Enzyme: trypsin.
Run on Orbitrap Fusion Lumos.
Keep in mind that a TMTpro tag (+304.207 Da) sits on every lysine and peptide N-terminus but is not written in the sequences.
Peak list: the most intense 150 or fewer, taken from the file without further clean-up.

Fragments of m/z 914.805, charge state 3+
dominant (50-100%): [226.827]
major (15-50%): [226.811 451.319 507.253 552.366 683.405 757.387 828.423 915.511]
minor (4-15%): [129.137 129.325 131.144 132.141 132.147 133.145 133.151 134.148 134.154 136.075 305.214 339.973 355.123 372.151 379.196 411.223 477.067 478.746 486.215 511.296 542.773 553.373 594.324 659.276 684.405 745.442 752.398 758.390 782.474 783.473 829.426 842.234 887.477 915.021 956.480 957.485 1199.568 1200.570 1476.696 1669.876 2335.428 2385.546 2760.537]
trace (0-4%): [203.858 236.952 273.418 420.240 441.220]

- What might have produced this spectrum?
  #1 AM(ox)AYAQGADYLEQDLVMTK (near certain)

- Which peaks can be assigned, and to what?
  683.405 -> y3, 451.319 -> y1, 552.366 -> y2, 828.423 -> b5, 757.387 -> b4, 131.144 -> reporter, 1199.568 -> b9, 782.474 -> y4, 129.137 -> reporter, 132.141 -> reporter, 956.480 -> b6, 133.151 -> reporter, 594.324 -> b3, 136.075 -> imm. Y, 133.145 -> reporter, 134.148 -> reporter, 829.426 -> b5 13C, 957.485 -> b6 13C, 372.151 -> int. QGAD, 134.154 -> reporter, 1200.570 -> b9 13C, 132.147 -> reporter, 783.473 -> y4 13C, 553.373 -> y2 13C, 684.405 -> y3 13C, 486.215 -> int. LEQD, 305.214 -> tag ion, 758.390 -> b4 13C

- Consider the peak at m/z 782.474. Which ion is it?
  Ion y4 is the peak at m/z 782.474: the last 4 residues (VMTK), charge 1+.

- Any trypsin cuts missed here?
  None.

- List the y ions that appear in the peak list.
  y1, y2, y3 and y4.

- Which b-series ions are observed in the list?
  b3, b4, b5, b6 and b9.